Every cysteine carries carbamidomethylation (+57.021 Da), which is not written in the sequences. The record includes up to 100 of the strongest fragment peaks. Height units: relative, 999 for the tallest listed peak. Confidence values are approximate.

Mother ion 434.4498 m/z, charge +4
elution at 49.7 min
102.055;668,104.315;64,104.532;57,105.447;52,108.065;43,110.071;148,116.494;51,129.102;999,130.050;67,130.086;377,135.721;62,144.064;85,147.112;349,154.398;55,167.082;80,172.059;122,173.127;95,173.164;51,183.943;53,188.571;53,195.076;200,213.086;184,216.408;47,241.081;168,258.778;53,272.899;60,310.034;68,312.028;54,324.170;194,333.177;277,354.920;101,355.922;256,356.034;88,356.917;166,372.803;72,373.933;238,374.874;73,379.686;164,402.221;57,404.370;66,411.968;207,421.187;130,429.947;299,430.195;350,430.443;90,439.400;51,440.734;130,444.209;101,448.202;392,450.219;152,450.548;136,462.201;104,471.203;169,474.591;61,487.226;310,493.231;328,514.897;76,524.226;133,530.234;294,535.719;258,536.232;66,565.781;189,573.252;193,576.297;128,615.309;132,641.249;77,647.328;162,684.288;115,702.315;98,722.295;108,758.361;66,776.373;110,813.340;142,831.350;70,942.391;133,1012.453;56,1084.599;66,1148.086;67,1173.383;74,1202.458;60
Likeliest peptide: QEEDRATEEAKN(deam)GEK
Confidence in the match: 99%
Modified residues: deamidation on N12; Calculated monoisotopic mass: 1733.7704 Da; Error: -0.2 ppm; Explained intensity: 54%; Source protein: CapZ-interacting protein (RCSD1, Q6JBY9); Species: Homo sapiens
Fragment assignments: 102.06 = imm E, 129.10 = y1-H2O, 130.09 = y1-NH3, 147.11 = y1, 241.08 = b2-NH3, 324.17 = y6++, 333.18 = y3, 379.69 = y7-H2O++, 429.95 = prec-H2O++++, 430.20 = prec-NH3++++, 430.44 = prec-NH3++++ iso1, 444.21 = y8-H2O++, 448.20 = y4, 450.22 = y12+++, 471.20 = b8-H2O++, 493.23 = y13+++, 530.23 = b14+++, 535.72 = b9-H2O++, 576.30 = y5, 641.25 = b5-NH3, 647.33 = y6, 758.36 = y7-H2O, 776.37 = y7, 813.34 = b7-NH3, 942.39 = b8-NH3

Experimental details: Sample: Homo sapiens. Cleavage enzyme: trypsin. Dissociation method: HCD.